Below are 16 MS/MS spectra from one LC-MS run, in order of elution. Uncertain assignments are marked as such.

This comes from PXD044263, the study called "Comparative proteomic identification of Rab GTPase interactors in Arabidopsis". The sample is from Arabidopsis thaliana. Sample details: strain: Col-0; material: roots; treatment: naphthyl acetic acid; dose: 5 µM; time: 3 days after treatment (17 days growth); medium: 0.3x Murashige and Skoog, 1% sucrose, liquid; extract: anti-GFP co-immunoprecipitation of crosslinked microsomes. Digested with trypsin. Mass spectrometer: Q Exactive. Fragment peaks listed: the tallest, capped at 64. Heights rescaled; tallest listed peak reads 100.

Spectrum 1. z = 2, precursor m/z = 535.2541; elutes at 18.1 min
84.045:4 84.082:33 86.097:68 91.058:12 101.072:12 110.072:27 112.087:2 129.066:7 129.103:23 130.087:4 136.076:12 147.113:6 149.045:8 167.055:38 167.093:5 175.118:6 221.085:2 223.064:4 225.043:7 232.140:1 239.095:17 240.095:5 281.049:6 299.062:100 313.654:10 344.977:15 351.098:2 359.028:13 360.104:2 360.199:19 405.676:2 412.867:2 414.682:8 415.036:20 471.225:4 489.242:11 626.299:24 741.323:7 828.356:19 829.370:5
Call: GALSDHE[Carbamidomethyl]QR, 40%
Peak assignments:
84.045 4 imm(Q-NH3)
84.082 33 unassigned
86.097 68 imm(L/I)
91.058 12 unassigned
101.072 12 a2
110.072 27 imm(H)
112.087 2 imm(R-NH3)
129.066 7 b2
129.103 23 unassigned
130.087 4 unassigned
136.076 12 unassigned
147.113 6 unassigned
149.045 8 unassigned
167.055 38 unassigned
167.093 5 unassigned
175.118 6 y1
221.085 2 unassigned
223.064 4 unassigned
225.043 7 unassigned
232.140 1 unassigned
239.095 17 unassigned
240.095 5 unassigned
281.049 6 unassigned
299.062 100 unassigned
313.654 10 y4++
344.977 15 unassigned
351.098 2 unassigned
359.028 13 unassigned
360.104 2 unassigned
360.199 19 unassigned
405.676 2 y6-H2O++
412.867 2 unassigned
414.682 8 y6++
415.036 20 unassigned
471.225 4 y7++
489.242 11 y3
626.299 24 y4
741.323 7 y5
828.356 19 y6
829.370 5 unassigned

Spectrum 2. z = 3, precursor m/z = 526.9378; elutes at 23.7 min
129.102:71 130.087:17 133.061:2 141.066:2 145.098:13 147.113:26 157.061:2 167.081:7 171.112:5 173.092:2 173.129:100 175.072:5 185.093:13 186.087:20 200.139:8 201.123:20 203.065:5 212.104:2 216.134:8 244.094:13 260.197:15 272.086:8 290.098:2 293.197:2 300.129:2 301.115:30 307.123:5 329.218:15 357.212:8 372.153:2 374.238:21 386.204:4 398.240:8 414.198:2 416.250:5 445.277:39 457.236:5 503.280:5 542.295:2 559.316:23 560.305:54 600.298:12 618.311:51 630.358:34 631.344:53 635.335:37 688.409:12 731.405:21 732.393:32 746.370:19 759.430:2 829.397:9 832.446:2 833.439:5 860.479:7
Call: KSISSDQTTAN[Deamidated]ANIK, 98%
Modifications: deamidation on N11
Chemical formula: C64H111N19O27
Calculated mass: 1577.7897 Da
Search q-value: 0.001
Peak assignments:
129.102 71 y1-H2O
130.087 17 y1-NH3
133.061 2 unassigned
141.066 2 unassigned
145.098 13 internal TA-CO
147.113 26 y1
157.061 2 internal SS-H2O
167.081 7 unassigned
171.112 5 unassigned
173.092 2 internal TA
173.129 100 internal SI-CO
175.072 5 internal SS
185.093 13 unassigned
186.087 20 internal AN
200.139 8 unassigned
201.123 20 internal SI
203.065 5 internal SD
212.104 2 unassigned
216.134 8 b2
244.094 13 internal DQ
260.197 15 y2
272.086 8 internal SSD-H2O
290.098 2 internal SSD
293.197 2 unassigned
300.129 2 unassigned
301.115 30 internal N[Deamidated]AN
307.123 5 unassigned
329.218 15 b3
357.212 8 y3-NH3
372.153 2 internal AN[Deamidated]AN
374.238 21 y3
386.204 4 unassigned
398.240 8 b4-H2O
414.198 2 internal N[Deamidated]ANI
416.250 5 b4
445.277 39 y4
457.236 5 unassigned
503.280 5 b5
542.295 2 unassigned
559.316 23 unassigned
560.305 54 y5
600.298 12 b6-H2O
618.311 51 b6
630.358 34 unassigned
631.344 53 y6
635.335 37 unassigned
688.409 12 unassigned
731.405 21 unassigned
732.393 32 y7
746.370 19 b7
759.430 2 unassigned
829.397 9 b8-H2O
832.446 2 unassigned
833.439 5 y8
860.479 7 unassigned

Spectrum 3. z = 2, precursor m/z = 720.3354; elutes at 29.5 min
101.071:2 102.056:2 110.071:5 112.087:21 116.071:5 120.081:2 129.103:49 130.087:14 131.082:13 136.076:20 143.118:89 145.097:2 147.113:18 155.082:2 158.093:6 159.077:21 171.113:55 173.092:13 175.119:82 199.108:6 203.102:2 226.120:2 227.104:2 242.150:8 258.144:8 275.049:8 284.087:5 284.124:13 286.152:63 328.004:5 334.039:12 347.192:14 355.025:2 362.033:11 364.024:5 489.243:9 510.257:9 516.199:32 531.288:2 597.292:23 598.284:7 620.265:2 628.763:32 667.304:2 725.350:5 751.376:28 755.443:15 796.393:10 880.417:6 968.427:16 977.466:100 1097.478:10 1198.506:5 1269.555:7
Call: AVATED[Carbamidomethyl]AQSYAEK, 75%
Peak assignments:
101.071 2 imm(Q)
102.056 2 imm(E)
110.071 5 unassigned
112.087 21 unassigned
116.071 5 unassigned
120.081 2 unassigned
129.103 49 y1-H2O
130.087 14 y1-NH3
131.082 13 unassigned
136.076 20 imm(Y)
143.118 89 a2
145.097 2 unassigned
147.113 18 y1
155.082 2 unassigned
158.093 6 unassigned
159.077 21 unassigned
171.113 55 b2
173.092 13 unassigned
175.119 82 unassigned
199.108 6 unassigned
203.102 2 unassigned
226.120 2 unassigned
227.104 2 unassigned
242.150 8 b3
258.144 8 y2-H2O
275.049 8 unassigned
284.087 5 unassigned
284.124 13 unassigned
286.152 63 unassigned
328.004 5 unassigned
334.039 12 unassigned
347.192 14 y3
355.025 2 unassigned
362.033 11 unassigned
364.024 5 unassigned
489.243 9 unassigned
510.257 9 y4
516.199 32 unassigned
531.288 2 unassigned
597.292 23 y5
598.284 7 unassigned
620.265 2 unassigned
628.763 32 unassigned
667.304 2 unassigned
725.350 5 y6
751.376 28 unassigned
755.443 15 unassigned
796.393 10 y7
880.417 6 unassigned
968.427 16 y8
977.466 100 unassigned
1097.478 10 y9
1198.506 5 y10
1269.555 7 y11

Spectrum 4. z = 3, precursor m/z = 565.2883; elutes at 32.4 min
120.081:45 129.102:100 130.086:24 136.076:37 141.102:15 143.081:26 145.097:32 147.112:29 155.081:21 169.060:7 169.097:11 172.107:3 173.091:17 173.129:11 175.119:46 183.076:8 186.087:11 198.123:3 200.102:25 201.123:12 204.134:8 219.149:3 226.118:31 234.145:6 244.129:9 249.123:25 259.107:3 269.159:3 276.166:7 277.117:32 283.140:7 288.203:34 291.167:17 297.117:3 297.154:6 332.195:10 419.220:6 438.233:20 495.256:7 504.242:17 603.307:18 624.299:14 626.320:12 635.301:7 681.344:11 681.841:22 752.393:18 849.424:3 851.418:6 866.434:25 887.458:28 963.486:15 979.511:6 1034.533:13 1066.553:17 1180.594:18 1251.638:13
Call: AATAQANSLNKE[Carbamidomethyl]FGSK, 70%
Peak assignments:
120.081 45 imm(F)
129.102 100 y1-H2O
130.086 24 y1-NH3
136.076 37 unassigned
141.102 15 unassigned
143.081 26 b2
145.097 32 unassigned
147.112 29 y1
155.081 21 unassigned
169.060 7 unassigned
169.097 11 unassigned
172.107 3 unassigned
173.091 17 unassigned
173.129 11 unassigned
175.119 46 unassigned
183.076 8 unassigned
186.087 11 unassigned
198.123 3 unassigned
200.102 25 unassigned
201.123 12 unassigned
204.134 8 unassigned
219.149 3 unassigned
226.118 31 b3-H2O
234.145 6 y2
244.129 9 b3
249.123 25 unassigned
259.107 3 unassigned
269.159 3 unassigned
276.166 7 unassigned
277.117 32 unassigned
283.140 7 unassigned
288.203 34 unassigned
291.167 17 y3
297.117 3 unassigned
297.154 6 b4-H2O
332.195 10 unassigned
419.220 6 unassigned
438.233 20 y4
495.256 7 unassigned
504.242 17 unassigned
603.307 18 unassigned
624.299 14 y5
626.320 12 y11++
635.301 7 unassigned
681.344 11 y12-H2O++
681.841 22 y12-NH3++
752.393 18 y6
849.424 3 unassigned
851.418 6 unassigned
866.434 25 y7
887.458 28 unassigned
963.486 15 unassigned
979.511 6 y8
1034.533 13 unassigned
1066.553 17 y9
1180.594 18 y10
1251.638 13 y11

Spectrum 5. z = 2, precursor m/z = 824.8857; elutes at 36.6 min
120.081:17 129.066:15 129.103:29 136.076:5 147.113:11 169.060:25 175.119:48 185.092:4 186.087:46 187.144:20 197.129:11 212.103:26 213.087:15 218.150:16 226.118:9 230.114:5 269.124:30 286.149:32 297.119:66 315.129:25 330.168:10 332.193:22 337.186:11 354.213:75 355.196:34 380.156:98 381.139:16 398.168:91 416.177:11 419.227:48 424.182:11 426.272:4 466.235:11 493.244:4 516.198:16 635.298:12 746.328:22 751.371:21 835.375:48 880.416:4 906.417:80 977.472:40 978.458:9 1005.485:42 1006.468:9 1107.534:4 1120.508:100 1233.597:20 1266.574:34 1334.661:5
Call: EGQTIDVAAT[Formyl]SESNAK, 70%; or EGQTIDVAATS[Formyl]ESNAK, 20%
Same sequence; the site is what is uncertain.
Peak assignments for the leading candidate:
120.081 17 unassigned
129.066 15 unassigned
129.103 29 y1-H2O
136.076 5 unassigned
147.113 11 y1
169.060 25 b2-H2O
175.119 48 unassigned
185.092 4 unassigned
186.087 46 internal GQ
187.144 20 unassigned
197.129 11 unassigned
212.103 26 internal QT-H2O
213.087 15 unassigned
218.150 16 y2
226.118 9 unassigned
230.114 5 internal QT
269.124 30 unassigned
286.149 32 unassigned
297.119 66 b3-H2O
315.129 25 b3
330.168 10 internal TID
332.193 22 y3
337.186 11 unassigned
354.213 75 unassigned
355.196 34 unassigned
380.156 98 unassigned
381.139 16 unassigned
398.168 91 b4-H2O
416.177 11 b4
419.227 48 y4
424.182 11 unassigned
426.272 4 unassigned
466.235 11 unassigned
493.244 4 unassigned
516.198 16 unassigned
635.298 12 y6
746.328 22 y7-H2O
751.371 21 y15-H2O++
835.375 48 y8
880.416 4 unassigned
906.417 80 y9
977.472 40 unassigned
978.458 9 unassigned
1005.485 42 y10
1006.468 9 unassigned
1107.534 4 unassigned
1120.508 100 y11
1233.597 20 y12
1266.574 34 unassigned
1334.661 5 y13

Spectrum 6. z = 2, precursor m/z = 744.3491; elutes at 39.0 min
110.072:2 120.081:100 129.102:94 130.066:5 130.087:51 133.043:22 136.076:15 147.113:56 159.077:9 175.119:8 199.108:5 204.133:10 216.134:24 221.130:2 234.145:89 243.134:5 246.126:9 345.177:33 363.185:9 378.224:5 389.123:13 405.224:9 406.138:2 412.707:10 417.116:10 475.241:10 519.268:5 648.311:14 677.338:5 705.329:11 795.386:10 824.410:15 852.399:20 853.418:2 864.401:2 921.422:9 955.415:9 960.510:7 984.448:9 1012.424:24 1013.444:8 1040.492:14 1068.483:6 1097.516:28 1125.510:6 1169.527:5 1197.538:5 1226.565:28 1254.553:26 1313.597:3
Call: FTRNE[Carbamidomethyl]FC[Carbamidomethyl]LESK, 70%
Peak assignments:
110.072 2 unassigned
120.081 100 imm(F)
129.102 94 y1-H2O
130.066 5 unassigned
130.087 51 y1-NH3
133.043 22 imm(C(cam))
136.076 15 unassigned
147.113 56 y1
159.077 9 unassigned
175.119 8 unassigned
199.108 5 unassigned
204.133 10 unassigned
216.134 24 y2-H2O
221.130 2 a2
234.145 89 y2
243.134 5 internal LE
246.126 9 unassigned
345.177 33 y3-H2O
363.185 9 y3
378.224 5 unassigned
389.123 13 unassigned
405.224 9 b3
406.138 2 unassigned
412.707 10 unassigned
417.116 10 unassigned
475.241 10 unassigned
519.268 5 b4
648.311 14 unassigned
677.338 5 a5
705.329 11 b5
795.386 10 unassigned
824.410 15 unassigned
852.399 20 b6
853.418 2 unassigned
864.401 2 unassigned
921.422 9 unassigned
955.415 9 unassigned
960.510 7 unassigned
984.448 9 unassigned
1012.424 24 b7
1013.444 8 unassigned
1040.492 14 unassigned
1068.483 6 unassigned
1097.516 28 a8
1125.510 6 b8
1169.527 5 unassigned
1197.538 5 unassigned
1226.565 28 a9
1254.553 26 b9
1313.597 3 unassigned

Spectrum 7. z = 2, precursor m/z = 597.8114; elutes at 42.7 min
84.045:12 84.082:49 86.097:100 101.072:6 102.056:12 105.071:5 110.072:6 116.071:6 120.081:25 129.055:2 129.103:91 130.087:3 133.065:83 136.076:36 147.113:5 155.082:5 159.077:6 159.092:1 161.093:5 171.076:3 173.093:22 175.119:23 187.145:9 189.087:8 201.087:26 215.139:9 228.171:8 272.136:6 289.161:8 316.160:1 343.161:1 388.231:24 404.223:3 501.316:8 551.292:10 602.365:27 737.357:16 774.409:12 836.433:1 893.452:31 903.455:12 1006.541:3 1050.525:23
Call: STIGVE[Carbamidomethyl]FQTR, 90%
Modifications: carbamidomethylation on E6
Chemical formula: C51H83N15O18
Calculated mass: 1193.6041 Da
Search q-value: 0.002
Peak assignments:
84.045 12 imm(Q-NH3)
84.082 49 unassigned
86.097 100 imm(L/I)
101.072 6 imm(Q)
102.056 12 unassigned
105.071 5 unassigned
110.072 6 unassigned
116.071 6 unassigned
120.081 25 imm(F)
129.055 2 unassigned
129.103 91 unassigned
130.087 3 unassigned
133.065 83 unassigned
136.076 36 unassigned
147.113 5 unassigned
155.082 5 unassigned
159.077 6 unassigned
159.092 1 unassigned
161.093 5 a2
171.076 3 b2-H2O
173.093 22 unassigned
175.119 23 y1
187.145 9 unassigned
189.087 8 b2
201.087 26 unassigned
215.139 9 unassigned
228.171 8 unassigned
272.136 6 unassigned
289.161 8 unassigned
316.160 1 unassigned
343.161 1 internal GVE[Carbamidomethyl]
388.231 24 unassigned
404.223 3 y3
501.316 8 unassigned
551.292 10 y4
602.365 27 unassigned
737.357 16 y5
774.409 12 unassigned
836.433 1 y6
893.452 31 y7
903.455 12 unassigned
1006.541 3 y8
1050.525 23 unassigned

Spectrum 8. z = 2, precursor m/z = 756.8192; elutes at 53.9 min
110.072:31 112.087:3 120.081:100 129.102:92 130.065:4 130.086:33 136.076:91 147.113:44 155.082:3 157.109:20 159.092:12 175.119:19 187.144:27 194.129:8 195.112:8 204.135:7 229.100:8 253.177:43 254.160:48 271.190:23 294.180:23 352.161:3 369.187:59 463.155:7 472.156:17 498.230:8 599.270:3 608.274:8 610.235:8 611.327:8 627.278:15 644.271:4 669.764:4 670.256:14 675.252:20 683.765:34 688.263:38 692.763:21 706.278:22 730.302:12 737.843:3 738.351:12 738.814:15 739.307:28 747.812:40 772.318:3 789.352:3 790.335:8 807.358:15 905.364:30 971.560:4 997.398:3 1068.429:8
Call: unidentified

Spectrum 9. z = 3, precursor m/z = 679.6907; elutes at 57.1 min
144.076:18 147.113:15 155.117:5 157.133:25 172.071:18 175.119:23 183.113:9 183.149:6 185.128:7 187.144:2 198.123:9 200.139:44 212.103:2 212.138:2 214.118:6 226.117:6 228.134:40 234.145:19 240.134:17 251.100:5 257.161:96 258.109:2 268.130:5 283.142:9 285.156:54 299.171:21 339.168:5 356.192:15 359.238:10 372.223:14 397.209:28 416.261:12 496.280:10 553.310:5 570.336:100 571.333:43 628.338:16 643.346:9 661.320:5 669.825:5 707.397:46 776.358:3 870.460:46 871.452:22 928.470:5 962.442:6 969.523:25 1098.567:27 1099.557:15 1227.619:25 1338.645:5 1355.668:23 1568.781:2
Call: [Carbamidomethyl]-NIAIGGVQEEVYHPNALR, 85%
Modifications: carbamidomethylation on the N-terminus
Chemical formula: C89H141N27O28
Calculated mass: 2036.0439 Da
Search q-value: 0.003
Protein match: Aquaporin TIP1-2 (TIP1-2, Q41963)
Protein positions: 5-22
Peak assignments:
144.076 18 a1
147.113 15 unassigned
155.117 5 unassigned
157.133 25 internal IA-CO
172.071 18 b1
175.119 23 y1
183.113 9 unassigned
183.149 6 unassigned
185.128 7 internal IA
187.144 2 unassigned
198.123 9 unassigned
200.139 44 internal VQ-CO
212.103 2 internal PN
212.138 2 unassigned
214.118 6 internal GGV
226.117 6 unassigned
228.134 40 internal VQ
234.145 19 unassigned
240.134 17 unassigned
251.100 5 unassigned
257.161 96 a2
258.109 2 internal QE
268.130 5 b2-NH3
283.142 9 internal PNA
285.156 54 b2
299.171 21 internal NAL
339.168 5 b3-NH3
356.192 15 b3
359.238 10 y3
372.223 14 unassigned
397.209 28 unassigned
416.261 12 unassigned
496.280 10 unassigned
553.310 5 y5-NH3
570.336 100 y5
571.333 43 unassigned
628.338 16 unassigned
643.346 9 unassigned
661.320 5 unassigned
669.825 5 y11-NH3++
707.397 46 y6
776.358 3 unassigned
870.460 46 y7
871.452 22 unassigned
928.470 5 unassigned
962.442 6 unassigned
969.523 25 y8
1098.567 27 y9
1099.557 15 unassigned
1227.619 25 y10
1338.645 5 y11-NH3
1355.668 23 y11
1568.781 2 y14

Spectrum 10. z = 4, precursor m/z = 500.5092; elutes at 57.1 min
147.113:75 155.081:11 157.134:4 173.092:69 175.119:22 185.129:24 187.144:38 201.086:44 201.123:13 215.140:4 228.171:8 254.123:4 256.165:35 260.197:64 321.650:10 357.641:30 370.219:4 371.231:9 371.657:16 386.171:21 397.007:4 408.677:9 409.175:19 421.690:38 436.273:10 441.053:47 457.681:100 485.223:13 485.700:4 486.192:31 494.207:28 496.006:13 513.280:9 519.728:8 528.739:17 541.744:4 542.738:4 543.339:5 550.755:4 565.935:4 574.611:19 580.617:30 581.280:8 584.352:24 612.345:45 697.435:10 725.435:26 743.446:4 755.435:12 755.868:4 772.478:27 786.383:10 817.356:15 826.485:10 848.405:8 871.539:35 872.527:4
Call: AEVKFEGDTLVNRIELK and a calcium ion in place of two protons (+37.947 Da), position not fixed by the fragments, 90%
Protein match: Green fluorescent protein (GFP, P42212)
Protein positions: 110-126
Peak assignments:
147.113 75 y1
155.081 11 unassigned
157.134 4 unassigned
173.092 69 a2
175.119 22 unassigned
185.129 24 unassigned
187.144 38 internal TL-CO
201.086 44 b2
201.123 13 unassigned
215.140 4 internal TL
228.171 8 internal VK
254.123 4 unassigned
256.165 35 unassigned
260.197 64 y2
321.650 10 unassigned
357.641 30 unassigned
370.219 4 internal VNR
371.231 9 y3-H2O
371.657 16 b6++
386.171 21 unassigned
397.007 4 unassigned
408.677 9 unassigned
409.175 19 unassigned
421.690 38 unassigned
436.273 10 y7++
441.053 47 unassigned
457.681 100 b8++
485.223 13 unassigned
485.700 4 unassigned
486.192 31 unassigned
494.207 28 unassigned
496.006 13 precursor-H2O++++
513.280 9 internal NRIE
519.728 8 unassigned
528.739 17 unassigned
541.744 4 unassigned
542.738 4 unassigned
543.339 5 y9++
550.755 4 unassigned
565.935 4 unassigned
574.611 19 unassigned
580.617 30 b15+++
581.280 8 unassigned
584.352 24 unassigned
612.345 45 unassigned
697.435 10 unassigned
725.435 26 unassigned
743.446 4 unassigned
755.435 12 y6-NH3
755.868 4 unassigned
772.478 27 y6
786.383 10 y13++
817.356 15 unassigned
826.485 10 unassigned
848.405 8 unassigned
871.539 35 y7
872.527 4 unassigned

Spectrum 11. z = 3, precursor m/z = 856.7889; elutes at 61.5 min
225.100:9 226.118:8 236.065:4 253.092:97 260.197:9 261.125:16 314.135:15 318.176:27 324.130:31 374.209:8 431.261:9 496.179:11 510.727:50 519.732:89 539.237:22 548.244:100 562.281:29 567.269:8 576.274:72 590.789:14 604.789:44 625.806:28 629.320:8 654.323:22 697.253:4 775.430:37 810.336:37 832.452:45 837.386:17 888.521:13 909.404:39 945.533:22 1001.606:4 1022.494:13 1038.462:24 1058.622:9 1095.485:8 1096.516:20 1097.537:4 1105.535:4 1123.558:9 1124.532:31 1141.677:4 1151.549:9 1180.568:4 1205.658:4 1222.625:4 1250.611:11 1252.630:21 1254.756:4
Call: ELRDHADSNIVIM[Oxidation]LIGNKTD[Carbamidomethyl]LK, 30%; or ELRDHADSNIVIM[Oxidation]LIGNK[Carbamidomethyl]TDLK, 10%
Same sequence; the site is what is uncertain.
Peak assignments for the leading candidate:
225.100 9 unassigned
226.118 8 unassigned
236.065 4 unassigned
253.092 97 unassigned
260.197 9 y2
261.125 16 unassigned
314.135 15 unassigned
318.176 27 unassigned
324.130 31 internal DHA
374.209 8 internal IM[Oxidation]L
431.261 9 unassigned
496.179 11 unassigned
510.727 50 b9-H2O++
519.732 89 b9++
539.237 22 unassigned
548.244 100 unassigned
562.281 29 unassigned
567.269 8 b10-H2O++
576.274 72 b10++
590.789 14 unassigned
604.789 44 unassigned
625.806 28 b11++
629.320 8 unassigned
654.323 22 unassigned
697.253 4 unassigned
775.430 37 y6
810.336 37 unassigned
832.452 45 y7
837.386 17 b7
888.521 13 unassigned
909.404 39 unassigned
945.533 22 y8
1001.606 4 unassigned
1022.494 13 unassigned
1038.462 24 b9
1058.622 9 y9
1095.485 8 unassigned
1096.516 20 unassigned
1097.537 4 unassigned
1105.535 4 unassigned
1123.558 9 unassigned
1124.532 31 unassigned
1141.677 4 unassigned
1151.549 9 b10
1180.568 4 unassigned
1205.658 4 y10
1222.625 4 a11
1250.611 11 b11
1252.630 21 unassigned
1254.756 4 unassigned

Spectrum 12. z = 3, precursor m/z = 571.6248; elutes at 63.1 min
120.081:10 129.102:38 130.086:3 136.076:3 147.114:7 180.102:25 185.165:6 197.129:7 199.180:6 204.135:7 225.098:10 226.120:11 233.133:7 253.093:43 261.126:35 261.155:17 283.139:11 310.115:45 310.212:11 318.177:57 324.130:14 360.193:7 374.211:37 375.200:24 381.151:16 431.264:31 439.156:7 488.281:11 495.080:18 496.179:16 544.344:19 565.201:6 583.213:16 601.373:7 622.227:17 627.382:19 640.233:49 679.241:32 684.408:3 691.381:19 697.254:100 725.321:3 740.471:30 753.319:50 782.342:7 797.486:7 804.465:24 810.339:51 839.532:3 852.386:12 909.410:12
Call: [Carbamidomethyl]-DHADSNIVIM[Oxidation]LIGNK, 50%; or D[Carbamidomethyl]HADSNIVIM[Oxidation]LIGNK, 10%; or DHAD[Carbamidomethyl]SNIVIM[Oxidation]LIGNK, 10%
Same sequence; the site is what is uncertain.
Peak assignments for the leading candidate:
120.081 10 unassigned
129.102 38 y1-H2O
130.086 3 y1-NH3
136.076 3 unassigned
147.114 7 y1
180.102 25 unassigned
185.165 6 unassigned
197.129 7 unassigned
199.180 6 unassigned
204.135 7 unassigned
225.098 10 unassigned
226.120 11 unassigned
233.133 7 internal IM[Oxidation]-CO
253.093 43 unassigned
261.126 35 internal IM[Oxidation]
261.155 17 y2
283.139 11 unassigned
310.115 45 b2
310.212 11 unassigned
318.177 57 y3
324.130 14 internal HAD
360.193 7 internal VIM[Oxidation]
374.211 37 internal IM[Oxidation]L
375.200 24 unassigned
381.151 16 b3
431.264 31 y4
439.156 7 unassigned
488.281 11 unassigned
495.080 18 unassigned
496.179 16 b4
544.344 19 y5
565.201 6 b5-H2O
583.213 16 b5
601.373 7 unassigned
622.227 17 unassigned
627.382 19 y6-CH4SO
640.233 49 unassigned
679.241 32 b6-H2O
684.408 3 unassigned
691.381 19 y6
697.254 100 b6
725.321 3 unassigned
740.471 30 y7-CH4SO
753.319 50 unassigned
782.342 7 a7
797.486 7 unassigned
804.465 24 y7
810.339 51 b7
839.532 3 y8-CH4SO
852.386 12 unassigned
909.410 12 b8

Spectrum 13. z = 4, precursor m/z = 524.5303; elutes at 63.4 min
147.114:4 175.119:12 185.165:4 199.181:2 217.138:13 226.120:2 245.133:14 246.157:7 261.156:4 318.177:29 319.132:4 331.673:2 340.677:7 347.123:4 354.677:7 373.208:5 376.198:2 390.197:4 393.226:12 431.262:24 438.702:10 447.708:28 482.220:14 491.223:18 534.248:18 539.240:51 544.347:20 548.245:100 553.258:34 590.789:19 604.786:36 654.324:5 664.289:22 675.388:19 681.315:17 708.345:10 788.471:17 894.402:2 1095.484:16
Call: ELRD[Carbamidomethyl]HADSNIVIMLIGNK, 30%; or E[Carbamidomethyl]LRDHADSNIVIMLIGNK, 20%; or ELRDH[Carbamidomethyl]ADSNIVIMLIGNK, 15%; or [Carbamidomethyl]-ELRDHADSNIVIMLIGNK, 10%
Same sequence; the site is what is uncertain.
Peak assignments for the leading candidate:
147.114 4 y1
175.119 12 unassigned
185.165 4 unassigned
199.181 2 unassigned
217.138 13 internal IM-CO
226.120 2 unassigned
245.133 14 internal IM
246.157 7 unassigned
261.156 4 y2
318.177 29 y3
319.132 4 unassigned
331.673 2 unassigned
340.677 7 unassigned
347.123 4 unassigned
354.677 7 b5++
373.208 5 unassigned
376.198 2 unassigned
390.197 4 b6++
393.226 12 unassigned
431.262 24 y4
438.702 10 b7-H2O++
447.708 28 b7++
482.220 14 b8-H2O++
491.223 18 b8++
534.248 18 unassigned
539.240 51 b9-H2O++
544.347 20 y5
548.245 100 b9++
553.258 34 unassigned
590.789 19 unassigned
604.786 36 b10++
654.324 5 b11++
664.289 22 unassigned
675.388 19 y6
681.315 17 unassigned
708.345 10 b5
788.471 17 y7
894.402 2 b7
1095.484 16 b9

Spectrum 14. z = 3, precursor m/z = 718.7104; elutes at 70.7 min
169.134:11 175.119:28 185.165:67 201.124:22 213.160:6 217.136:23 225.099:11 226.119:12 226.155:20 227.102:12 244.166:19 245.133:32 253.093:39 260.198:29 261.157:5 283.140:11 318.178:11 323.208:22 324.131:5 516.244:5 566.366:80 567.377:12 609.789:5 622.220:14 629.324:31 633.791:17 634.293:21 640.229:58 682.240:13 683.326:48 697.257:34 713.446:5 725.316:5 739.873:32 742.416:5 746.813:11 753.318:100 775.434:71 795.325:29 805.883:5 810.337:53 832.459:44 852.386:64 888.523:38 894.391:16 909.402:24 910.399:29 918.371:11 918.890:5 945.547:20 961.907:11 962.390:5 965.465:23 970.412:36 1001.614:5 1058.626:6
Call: DHADSNIVIMLIGNKTD[Carbamidomethyl]LK, 50%; or DHADSNIVIMLIGNK[Carbamidomethyl]TDLK, 15%; or DHADSNIVIM[Carbamidomethyl]LIGNKTDLK, 10%
Same sequence; the site is what is uncertain.
Peak assignments for the leading candidate:
169.134 11 unassigned
175.119 28 unassigned
185.165 67 unassigned
201.124 22 unassigned
213.160 6 unassigned
217.136 23 unassigned
225.099 11 a2
226.119 12 unassigned
226.155 20 unassigned
227.102 12 unassigned
244.166 19 unassigned
245.133 32 unassigned
253.093 39 b2
260.198 29 y2
261.157 5 unassigned
283.140 11 unassigned
318.178 11 unassigned
323.208 22 unassigned
324.131 5 b3
516.244 5 internal NKTD[Carbamidomethyl]
566.366 80 unassigned
567.377 12 unassigned
609.789 5 unassigned
622.220 14 b6-H2O
629.324 31 unassigned
633.791 17 unassigned
634.293 21 unassigned
640.229 58 b6
682.240 13 unassigned
683.326 48 unassigned
697.257 34 unassigned
713.446 5 unassigned
725.316 5 unassigned
739.873 32 unassigned
742.416 5 unassigned
746.813 11 unassigned
753.318 100 b7
775.434 71 y6
795.325 29 unassigned
805.883 5 unassigned
810.337 53 unassigned
832.459 44 y7
852.386 64 b8
888.523 38 unassigned
894.391 16 unassigned
909.402 24 unassigned
910.399 29 unassigned
918.371 11 unassigned
918.890 5 unassigned
945.547 20 y8
961.907 11 unassigned
962.390 5 unassigned
965.465 23 b9
970.412 36 unassigned
1001.614 5 unassigned
1058.626 6 y9

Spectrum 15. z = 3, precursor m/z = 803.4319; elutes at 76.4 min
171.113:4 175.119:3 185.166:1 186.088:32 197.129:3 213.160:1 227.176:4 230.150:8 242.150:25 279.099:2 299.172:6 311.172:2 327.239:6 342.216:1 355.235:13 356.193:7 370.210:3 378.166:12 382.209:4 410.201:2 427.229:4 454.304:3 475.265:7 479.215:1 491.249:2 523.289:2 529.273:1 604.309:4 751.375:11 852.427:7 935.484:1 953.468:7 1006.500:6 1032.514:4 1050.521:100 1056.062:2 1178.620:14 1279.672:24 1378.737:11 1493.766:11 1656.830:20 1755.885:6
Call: [Carbamidomethyl]-GALGALLVYDVTKPTTFENVSR, 70%
Peak assignments:
171.113 4 internal LG
175.119 3 y1
185.166 1 internal LV-CO
186.088 32 b2
197.129 3 unassigned
213.160 1 internal LV
227.176 4 internal LL
230.150 8 internal TK
242.150 25 internal ALG
279.099 2 internal YD
299.172 6 b3
311.172 2 unassigned
327.239 6 unassigned
342.216 1 unassigned
355.235 13 internal LGAL
356.193 7 b4
370.210 3 unassigned
378.166 12 internal VYD
382.209 4 unassigned
410.201 2 unassigned
427.229 4 b5
454.304 3 unassigned
475.265 7 y4
479.215 1 internal YDVT
491.249 2 internal LVYD
523.289 2 unassigned
529.273 1 unassigned
604.309 4 y5
751.375 11 y6
852.427 7 y7
935.484 1 unassigned
953.468 7 y8
1006.500 6 unassigned
1032.514 4 y9-H2O
1050.521 100 y9
1056.062 2 unassigned
1178.620 14 y10
1279.672 24 y11
1378.737 11 y12
1493.766 11 y13
1656.830 20 y14
1755.885 6 y15

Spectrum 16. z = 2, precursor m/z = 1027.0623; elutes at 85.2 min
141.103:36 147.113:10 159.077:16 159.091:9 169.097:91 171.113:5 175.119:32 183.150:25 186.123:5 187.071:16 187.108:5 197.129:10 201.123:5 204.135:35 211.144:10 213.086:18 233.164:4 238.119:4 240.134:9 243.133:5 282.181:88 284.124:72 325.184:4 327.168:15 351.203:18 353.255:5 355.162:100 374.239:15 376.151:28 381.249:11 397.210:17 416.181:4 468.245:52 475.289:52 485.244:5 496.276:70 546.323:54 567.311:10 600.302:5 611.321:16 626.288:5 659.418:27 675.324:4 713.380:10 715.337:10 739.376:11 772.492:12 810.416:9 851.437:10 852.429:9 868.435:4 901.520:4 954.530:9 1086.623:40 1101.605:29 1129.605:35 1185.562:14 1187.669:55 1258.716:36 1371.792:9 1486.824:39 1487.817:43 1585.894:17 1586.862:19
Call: no confident match